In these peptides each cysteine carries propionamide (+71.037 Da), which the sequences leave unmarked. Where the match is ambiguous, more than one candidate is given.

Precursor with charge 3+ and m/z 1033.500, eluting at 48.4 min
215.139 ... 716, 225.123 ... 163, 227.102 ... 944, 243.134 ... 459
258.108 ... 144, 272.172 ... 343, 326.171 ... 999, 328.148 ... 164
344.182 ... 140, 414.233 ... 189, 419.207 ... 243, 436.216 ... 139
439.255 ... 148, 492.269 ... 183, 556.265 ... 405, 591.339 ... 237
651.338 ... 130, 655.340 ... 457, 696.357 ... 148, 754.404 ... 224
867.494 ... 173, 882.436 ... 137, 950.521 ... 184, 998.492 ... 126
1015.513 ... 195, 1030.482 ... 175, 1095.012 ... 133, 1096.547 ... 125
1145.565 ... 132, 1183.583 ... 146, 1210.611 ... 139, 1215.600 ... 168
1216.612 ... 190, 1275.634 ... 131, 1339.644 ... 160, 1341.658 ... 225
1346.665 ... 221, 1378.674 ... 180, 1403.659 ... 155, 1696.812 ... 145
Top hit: ELTPEVLQEWLDELEEMM[Oxidation]LVVHM[Oxidation]PR
Conf.: toss-up
Alternatives: ELTPEVLQEWLDELEEM[Oxidation]MLVVHM[Oxidation]PR (toss-up)
These differ only in where the modification sits.
Annotation for the first candidate:
- 215.139: a2
- 225.123: b2-18
- 227.102: internal PE
- 243.134: b2
- 258.108: internal QE
- 272.172: y2
- 326.171: b3-18
- 344.182: b3
- 419.207: y3
- 439.255: internal PEVL
- 492.269: y4-64
- 556.265: y4
- 591.339: y5-64
- 651.338: b6-18
- 655.340: y5
- 696.357: internal PEVLQE
- 754.404: y6
- 867.494: y7
- 950.521: y8-64
- 998.492: y16-64^2+
- 1030.482: y16^2+
- 1095.012: y17^2+
- 1145.565: y9
- 1183.583: y19-64^2+
- 1210.611: y10-64
- 1215.600: y19^2+
- 1339.644: y11-64
- 1403.659: y11
- 1696.812: y14-64

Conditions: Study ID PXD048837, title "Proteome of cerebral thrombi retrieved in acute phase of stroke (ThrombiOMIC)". Sampled organism(s): Homo sapiens. The sample: material: cerebral thrombus; clinical group: acute ischemic stroke with large vessel occlusion; treatment: mechanical thrombectomy; extract: gel portion 130-40 kDa, in-gel tryptic digest. Peptides were generated by digestion with trypsin. Acquired on Q Exactive with HCD.